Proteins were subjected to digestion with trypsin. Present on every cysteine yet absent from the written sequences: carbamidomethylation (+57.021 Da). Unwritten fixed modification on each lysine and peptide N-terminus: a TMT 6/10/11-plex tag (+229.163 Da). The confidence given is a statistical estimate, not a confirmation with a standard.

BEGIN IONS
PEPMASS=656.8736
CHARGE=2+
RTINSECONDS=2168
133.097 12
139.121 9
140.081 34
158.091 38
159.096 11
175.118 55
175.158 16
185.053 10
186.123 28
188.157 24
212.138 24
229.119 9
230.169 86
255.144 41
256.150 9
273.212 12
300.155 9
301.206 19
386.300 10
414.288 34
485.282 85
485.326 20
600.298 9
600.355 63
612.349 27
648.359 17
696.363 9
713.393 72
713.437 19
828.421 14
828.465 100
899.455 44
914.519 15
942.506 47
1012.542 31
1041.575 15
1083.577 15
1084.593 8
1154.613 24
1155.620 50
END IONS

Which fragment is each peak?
[(175.118, "y1"), (485.282, "y4"), (713.393, "y6"), (828.421, "y7"), (899.455, "y8"), (1012.542, "y9"), (301.206, "b1"), (414.288, "b2"), (485.326, "b3"), (600.355, "b4"), (713.437, "b5"), (828.465, "b6"), (942.506, "b7"), (1041.575, "b8"), (158.091, "y1-NH3"), (255.144, "y2-NH3"), (696.363, "y6-NH3"), (273.212, "a1"), (386.300, "a2"), (648.359, "precursor-NH3++"), (229.119, "int(DL)"), (300.155, "int(LAD)"), (230.169, "tag ion"), (159.096, "y1-NH3 isotope")]

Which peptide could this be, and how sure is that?
ALADLDNVPR (99%)